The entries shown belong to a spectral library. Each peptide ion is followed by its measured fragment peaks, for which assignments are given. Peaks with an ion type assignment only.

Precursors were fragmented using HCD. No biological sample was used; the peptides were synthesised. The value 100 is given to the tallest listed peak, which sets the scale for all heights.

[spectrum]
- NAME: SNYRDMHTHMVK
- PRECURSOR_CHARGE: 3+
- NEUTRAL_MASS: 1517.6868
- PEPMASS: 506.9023
m/z (Th),intensity,Ion
110.071,4,imm H
129.102,18,y1-H2O
130.086,11,y1-NH3
147.113,20,y1
246.181,5,y2
269.106,5,int. MH
376.697,5,y6++
433.212,11,y7-H2O++
442.217,65,y7++
452.690,12,b7++
500.899,100,precursor-H2O+++
503.214,7,b8++
514.281,6,y4
562.737,5,b9-H2O++
571.743,21,b9++
615.327,17,y5
628.257,5,b10-H2O++
636.273,53,b5
637.265,42,b10++
659.310,11,y10++
677.793,7,b11-H2O++
686.797,49,b11++
767.315,7,b6
904.375,4,b7
Posterior probability: 0.99